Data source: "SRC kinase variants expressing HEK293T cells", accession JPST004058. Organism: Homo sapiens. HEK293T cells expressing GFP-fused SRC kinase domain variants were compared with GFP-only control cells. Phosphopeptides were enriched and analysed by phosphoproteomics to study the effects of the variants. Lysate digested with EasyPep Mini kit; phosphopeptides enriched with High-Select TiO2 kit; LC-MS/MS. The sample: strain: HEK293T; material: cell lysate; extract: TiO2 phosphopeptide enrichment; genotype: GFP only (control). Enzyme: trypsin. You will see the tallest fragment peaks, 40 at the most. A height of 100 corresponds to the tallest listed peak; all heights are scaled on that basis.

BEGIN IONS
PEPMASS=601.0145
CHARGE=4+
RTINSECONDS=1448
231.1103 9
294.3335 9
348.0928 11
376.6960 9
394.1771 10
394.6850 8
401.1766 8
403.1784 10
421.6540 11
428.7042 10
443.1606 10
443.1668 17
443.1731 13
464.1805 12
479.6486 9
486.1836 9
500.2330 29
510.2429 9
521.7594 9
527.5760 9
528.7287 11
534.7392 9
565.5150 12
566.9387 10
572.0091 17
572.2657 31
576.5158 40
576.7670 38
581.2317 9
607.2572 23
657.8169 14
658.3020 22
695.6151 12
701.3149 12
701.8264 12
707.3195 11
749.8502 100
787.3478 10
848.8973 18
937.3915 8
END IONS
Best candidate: ERDHS[+79.9663]PTPSVFNSDEERYR, fairly confident, 85% / something else, doubtful, 15%
Monoisotopic mass: 2400.0132 Da | Error: +6.5 ppm | Share of listed intensity explained: 51% | Backbone bonds with an ion: 6 of 18 | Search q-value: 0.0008 | Species: Homo sapiens | Residues whose order the peaks leave open: E1-D3, H4-S5, P6-T7, V10-F11, N12-R19
What each peak is:
* 401.1766 = b3+
* 403.1784 = b7-H3PO4++
* 443.1668 = b7-H2O++
* 500.2330 = y12+++
* 534.7392 = y8++
* 576.5158 = p-H3PO4++++
* 576.7670 = p-H3PO4++++ iso1
* 607.2572 = b5-H3PO4+
* 657.8169 = y10++
* 701.3149 = y11++
* 749.8502 = y12++
* 848.8973 = y14++
* 937.3915 = y7-NH3+